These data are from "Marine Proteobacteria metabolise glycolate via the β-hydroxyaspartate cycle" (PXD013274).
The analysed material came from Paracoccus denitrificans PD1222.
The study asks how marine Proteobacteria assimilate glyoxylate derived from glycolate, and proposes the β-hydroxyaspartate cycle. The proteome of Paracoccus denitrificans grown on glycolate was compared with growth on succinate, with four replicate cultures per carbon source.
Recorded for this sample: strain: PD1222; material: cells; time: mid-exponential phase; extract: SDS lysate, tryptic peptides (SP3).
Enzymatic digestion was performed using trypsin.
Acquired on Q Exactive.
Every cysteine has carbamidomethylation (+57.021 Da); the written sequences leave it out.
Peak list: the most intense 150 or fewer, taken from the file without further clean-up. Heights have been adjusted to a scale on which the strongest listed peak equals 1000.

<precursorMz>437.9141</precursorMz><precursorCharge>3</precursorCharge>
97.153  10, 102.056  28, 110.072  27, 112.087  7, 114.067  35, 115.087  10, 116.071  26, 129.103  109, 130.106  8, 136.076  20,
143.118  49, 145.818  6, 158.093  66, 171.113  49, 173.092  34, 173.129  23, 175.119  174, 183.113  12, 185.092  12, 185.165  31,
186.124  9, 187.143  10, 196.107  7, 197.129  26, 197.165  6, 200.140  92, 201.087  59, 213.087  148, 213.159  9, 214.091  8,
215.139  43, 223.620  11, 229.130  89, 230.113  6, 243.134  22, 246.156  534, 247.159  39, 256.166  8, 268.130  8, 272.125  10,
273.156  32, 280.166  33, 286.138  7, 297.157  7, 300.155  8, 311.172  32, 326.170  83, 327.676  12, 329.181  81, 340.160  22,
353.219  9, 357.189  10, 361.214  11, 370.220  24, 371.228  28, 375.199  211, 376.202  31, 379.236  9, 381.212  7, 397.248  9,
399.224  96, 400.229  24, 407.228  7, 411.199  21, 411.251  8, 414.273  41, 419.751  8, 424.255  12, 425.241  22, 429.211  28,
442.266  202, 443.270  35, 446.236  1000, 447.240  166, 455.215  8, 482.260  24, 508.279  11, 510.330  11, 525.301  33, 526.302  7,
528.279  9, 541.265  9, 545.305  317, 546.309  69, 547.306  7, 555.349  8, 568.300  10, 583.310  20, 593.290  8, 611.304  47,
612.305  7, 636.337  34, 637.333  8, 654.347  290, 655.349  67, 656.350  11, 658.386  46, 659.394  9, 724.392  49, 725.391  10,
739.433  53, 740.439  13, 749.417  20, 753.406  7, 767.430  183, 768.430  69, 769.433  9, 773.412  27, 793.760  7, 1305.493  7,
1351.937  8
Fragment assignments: immonium E (102.056), immonium R-17 (112.087), internal VA-28 (143.118), y1-17 (158.093), internal VA (171.113), internal AE-28 (173.092), y1 (175.119), b2-17 (183.113), internal PD-28 (185.092), internal LV-28 (185.165), b2 (200.140), internal AE (201.087), internal PD (213.087), internal LV (213.159), internal PD 13C (214.091), internal EI-28 (215.139), y4^2+ (223.620), y2-17 (229.130), internal EI (243.134), y2 (246.156), y2 13C (247.159), internal AEA (272.125), y5^2+ (273.156), internal VAE (300.155), b3-18 (311.172), internal IPD (326.170), b6^2+ (327.676), b3 (329.181), internal KEI-18 (353.219), y3-18 (357.189), internal KEI (371.228), y3 (375.199), y3 13C (376.202), internal DLVA (399.224), internal DLVA 13C (400.229), a4 (414.273), b4-18 (424.255), b4-17 (425.241), y4-17 (429.211), b4 (442.266), b4 13C (443.270), y4 (446.236), y4 13C (447.240), internal EIPD (455.215), y5-17 (528.279), y5 (545.305), y5 13C (546.309), b6-18 (636.337), b6 (654.347), b6 13C (655.349), b6 13C2 (656.350), y6 (658.386), y6 13C (659.394), a7 (739.433), a7 13C (740.439), b7-18 (749.417), b7 (767.430), b7 13C (768.430), b7 13C2 (769.433), y7 (773.412)
Leading candidate: AKEIPDLVAEAR (firm)
Mods: none; Molecular formula: C57H98N16O19; Theoretical neutral mass: 1310.7194 Da; Precursor error: +0.8 ppm; Share of listed intensity explained: 86%; Cleavages seen: 10 of 11; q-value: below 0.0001; Precursor neutral mass: 1310.720 Da; Residues the ladder does not order: A1-K2